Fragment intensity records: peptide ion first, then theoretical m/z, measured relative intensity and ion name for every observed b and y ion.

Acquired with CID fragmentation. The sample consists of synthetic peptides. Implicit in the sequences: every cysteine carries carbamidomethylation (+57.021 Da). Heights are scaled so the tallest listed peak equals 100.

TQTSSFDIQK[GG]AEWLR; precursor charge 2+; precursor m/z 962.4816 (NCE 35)
288.203 (7) = y2; 331.161 (5) = b3; 418.193 (2) = b4; 474.282 (52) = y3
505.225 (2) = b5; 522.783 (2) = y7^2+; 579.325 (2) = y8^2+; 603.325 (56) = y4
636.838 (2) = y9^2+; 652.294 (4) = b6; 674.362 (93) = y5; 710.373 (5) = y10^2+
753.889 (8) = y11^2+; 767.321 (13) = b7; 797.405 (17) = y12^2+; 818.884 (3) = b13^2+
847.928 (83) = y13^2+; 875.426 (1) = b14^2+; 880.405 (11) = b8; 911.958 (2) = y14^2+
916.500 (72) = y6; 1008.463 (8) = b9; 1044.558 (100) = y7; 1157.643 (62) = y8
1250.601 (26) = b10; 1272.670 (74) = y9; 1321.638 (17) = b11; 1419.738 (37) = y10
1450.681 (25) = b12; 1506.770 (26) = y11; 1593.802 (25) = y12; 1636.760 (10) = b13
1694.850 (22) = y13; 1749.844 (17) = b14

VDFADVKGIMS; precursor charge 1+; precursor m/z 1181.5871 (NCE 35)
433.208 (4) = b4; 535.291 (17) = y5; 548.235 (14) = b5; 634.359 (16) = y6
647.304 (28) = b6; 749.386 (4) = y7; 775.398 (7) = b7; 820.423 (1) = y8
832.420 (23) = b8; 945.504 (100) = b9; 967.492 (33) = y9; 1076.544 (61) = b10

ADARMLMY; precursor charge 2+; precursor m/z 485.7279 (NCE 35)
182.081 (45) = y1; 187.071 (2) = b2; 313.122 (28) = y2; 329.671 (1) = b6^2+
357.177 (8) = y5^2+; 392.696 (4) = y6^2+; 395.191 (29) = b7^2+; 414.210 (3) = b4
426.206 (3) = y3; 450.209 (5) = y7^2+; 545.250 (3) = b5; 557.246 (2) = y4
658.334 (38) = b6; 713.347 (2) = y5; 784.384 (4) = y6; 789.375 (100) = b7

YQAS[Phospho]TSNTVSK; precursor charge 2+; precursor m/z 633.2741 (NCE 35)
234.145 (27) = y2; 292.129 (98) = b2; 318.172 (1) = y6^2+; 333.213 (12) = y3
363.166 (35) = b3; 368.695 (2) = y7^2+; 434.261 (12) = y4; 452.195 (4) = y8^2+
487.713 (19) = y9^2+; 530.165 (11) = b4; 548.304 (27) = y5; 551.742 (31) = y10^2+
718.244 (17) = b6; 736.384 (31) = y7; 832.287 (16) = b7; 903.382 (43) = y8
933.335 (5) = b8; 974.419 (100) = y9; 1032.403 (6) = b9; 1102.478 (4) = y10
1119.435 (5) = b10

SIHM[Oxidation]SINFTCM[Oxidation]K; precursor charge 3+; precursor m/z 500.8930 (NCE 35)
201.123 (8) = b2; 278.117 (5) = y4^2+; 294.148 (5) = y2; 338.182 (8) = b3
343.171 (27) = b6^2+; 351.651 (18) = y5^2+; 400.192 (45) = b7^2+; 408.673 (50) = y6^2+
454.179 (48) = y3; 465.215 (88) = y7^2+; 473.726 (73) = b8^2+; 485.218 (30) = b4
524.250 (10) = b9^2+; 555.227 (100) = y4; 572.250 (10) = b5; 582.248 (20) = y9^2+
604.265 (5) = b10^2+; 650.778 (38) = y10^2+; 677.783 (10) = b11^2+; 685.334 (58) = b6
702.295 (73) = y5; 707.320 (5) = y11^2+; 799.377 (30) = b7; 816.338 (52) = y6
946.445 (2) = b8

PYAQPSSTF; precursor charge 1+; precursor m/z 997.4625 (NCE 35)
332.160 (6) = b3; 354.166 (2) = y3; 441.198 (1) = y4; 460.219 (49) = b4
538.251 (100) = y5; 557.272 (5) = b5; 644.304 (9) = b6; 666.309 (14) = y6
731.336 (15) = b7; 737.346 (6) = y7; 832.384 (27) = b8; 900.410 (2) = y8

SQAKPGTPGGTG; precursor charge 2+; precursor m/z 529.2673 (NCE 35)
216.098 (40) = b2; 287.135 (39) = b3; 384.206 (8) = b8^2+; 388.183 (83) = y5
412.717 (1) = b9^2+; 415.230 (36) = b4; 421.722 (3) = y10^2+; 441.227 (7) = b10^2+
485.751 (8) = y11^2+; 491.751 (34) = b11^2+; 512.283 (39) = b5; 546.252 (9) = y7
569.304 (3) = b6; 643.305 (100) = y8; 670.352 (74) = b7; 767.405 (3) = b8
771.400 (34) = y9; 824.426 (8) = b9; 842.437 (69) = y10; 881.448 (5) = b10

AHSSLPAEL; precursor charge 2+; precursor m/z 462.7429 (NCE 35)
132.102 (2) = y1; 261.145 (5) = y2; 297.156 (1) = b6^2+; 332.182 (4) = y3
383.167 (7) = b4; 397.196 (100) = b8^2+; 429.234 (38) = y4; 496.251 (41) = b5
593.304 (2) = b6; 664.341 (19) = b7; 793.384 (55) = b8

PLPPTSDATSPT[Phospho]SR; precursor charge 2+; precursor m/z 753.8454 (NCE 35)
262.151 (4) = y2; 457.684 (1) = y8^2+; 540.218 (2) = y4; 600.251 (71) = y11^2+
627.250 (2) = y5; 648.777 (100) = y12^2+; 705.319 (37) = y13^2+; 708.356 (2) = b7
728.297 (2) = y6; 799.335 (2) = y7; 880.441 (1) = b9; 967.473 (2) = b10
1199.494 (2) = y11; 1296.547 (3) = y12

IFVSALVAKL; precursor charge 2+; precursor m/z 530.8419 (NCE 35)
260.197 (15) = y2; 261.160 (36) = b2; 272.197 (1) = y5^2+; 331.234 (4) = y3
360.228 (15) = b3; 430.302 (6) = y4; 465.295 (100) = b9^2+; 474.300 (10) = y9^2+
518.297 (18) = b5; 543.386 (10) = y5; 614.424 (3) = y6; 631.381 (33) = b6
701.456 (18) = y7; 730.450 (14) = b7; 800.524 (55) = y8; 801.487 (45) = b8
929.582 (28) = b9; 947.592 (5) = y9

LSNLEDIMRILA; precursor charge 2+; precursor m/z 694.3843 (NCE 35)
203.139 (1) = y2; 472.324 (2) = y4; 536.776 (41) = b9^2+; 557.293 (2) = b5
593.318 (100) = b10^2+; 594.326 (2) = y10^2+; 637.842 (2) = y11^2+; 649.860 (94) = b11^2+
672.320 (7) = b6; 916.444 (2) = b8; 1072.546 (5) = b9; 1073.602 (2) = y9
1185.630 (19) = b10

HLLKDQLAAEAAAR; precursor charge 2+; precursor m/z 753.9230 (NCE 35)
246.156 (5) = y2; 251.150 (30) = b2; 317.193 (5) = y3; 330.177 (3) = y7^2+
364.234 (11) = b3; 388.230 (15) = y4; 460.272 (5) = b8^2+; 492.329 (10) = b4
495.790 (5) = b9^2+; 508.262 (3) = y10^2+; 517.273 (15) = y5; 560.311 (5) = b10^2+
572.309 (5) = y11^2+; 588.310 (41) = y6; 607.356 (20) = b5; 628.852 (18) = y12^2+
631.349 (10) = b12^2+; 659.347 (28) = y7; 685.394 (16) = y13^2+; 735.415 (100) = b6
772.431 (18) = y8; 848.499 (11) = b7; 900.490 (38) = y9; 919.536 (8) = b8
990.573 (5) = b9; 1015.517 (57) = y10; 1119.616 (8) = b10; 1143.612 (43) = y11
1190.653 (3) = b11; 1256.696 (61) = y12; 1261.690 (3) = b12; 1332.727 (7) = b13

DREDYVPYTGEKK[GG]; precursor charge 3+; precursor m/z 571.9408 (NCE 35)
261.156 (2) = y1; 338.685 (3) = y5^2+; 389.251 (6) = y2; 389.672 (5) = b6^2+
438.198 (9) = b7^2+; 468.743 (100) = y7^2+; 516.205 (1) = b4; 518.293 (3) = y3
519.730 (2) = b8^2+; 575.315 (2) = y4; 663.286 (2) = b11^2+; 676.362 (12) = y5
679.268 (17) = b5; 778.337 (55) = b6; 839.426 (4) = y6; 936.479 (17) = y7
1038.453 (2) = b8

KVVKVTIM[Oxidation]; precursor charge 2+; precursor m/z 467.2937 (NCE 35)
166.053 (28) = y1; 228.171 (9) = b2; 279.137 (11) = y2; 327.239 (11) = b3
380.185 (12) = y3; 384.771 (4) = b7^2+; 403.246 (5) = y7^2+; 455.334 (11) = b4
479.253 (5) = y4; 554.402 (16) = b5; 607.348 (21) = y5; 655.450 (7) = b6
706.417 (100) = y6; 768.534 (37) = b7; 805.485 (88) = y7